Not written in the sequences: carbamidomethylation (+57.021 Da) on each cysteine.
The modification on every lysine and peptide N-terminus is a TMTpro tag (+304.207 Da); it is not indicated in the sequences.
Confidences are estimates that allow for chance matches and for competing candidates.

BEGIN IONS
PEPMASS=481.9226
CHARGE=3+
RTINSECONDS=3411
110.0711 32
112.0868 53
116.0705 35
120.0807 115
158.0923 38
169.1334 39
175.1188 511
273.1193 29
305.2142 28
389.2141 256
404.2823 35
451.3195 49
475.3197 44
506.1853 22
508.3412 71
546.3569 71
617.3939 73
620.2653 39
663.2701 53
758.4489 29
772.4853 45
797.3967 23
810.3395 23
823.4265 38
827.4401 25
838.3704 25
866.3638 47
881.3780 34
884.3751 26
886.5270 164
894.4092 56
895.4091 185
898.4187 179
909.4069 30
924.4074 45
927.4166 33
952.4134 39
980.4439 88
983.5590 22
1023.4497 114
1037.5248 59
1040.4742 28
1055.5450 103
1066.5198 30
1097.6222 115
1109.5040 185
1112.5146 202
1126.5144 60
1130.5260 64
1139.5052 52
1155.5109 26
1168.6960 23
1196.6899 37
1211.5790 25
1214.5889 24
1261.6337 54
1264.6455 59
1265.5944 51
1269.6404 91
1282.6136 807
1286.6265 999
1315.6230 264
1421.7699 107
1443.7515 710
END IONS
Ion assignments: 112.0868 immonium R-NH3 | 120.0807 immonium F | 158.0923 y1-NH3 | 175.1188 y1 | 273.1193 y2-NH3 | 305.2142 tag ion | 389.2141 y3 | 404.2823 b1 | 475.3197 b2 | 506.1853 internal PGD(+21.98)VD | 546.3569 b3 | 617.3939 b4 | 663.2701 y6-NH3 | 810.3395 y7-NH3 | 881.3780 y8-NH3 | 952.4134 y9-NH3 | 1023.4497 y10-NH3 | 1037.5248 b8-H2O | 1040.4742 y10 | 1055.5450 b8 | 1269.6404 b10 | 1443.7515 prec
Peptide candidates:
  VAAAFPGDVDR with a sodium ion in place of a proton (+21.982 Da); the site is not settled (prob. 0.90)
Precursor neutral mass: 1442.746 Da

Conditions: Biological source: Rattus norvegicus. Sample details: material: hippocampus; time: aged (70 weeks old at start); tmt mix: ethanol gavage and water gavage rats; fraction: 23. The peptides come from proteins digested with trypsin. The experiment used Q Exactive HF as its mass spectrometer.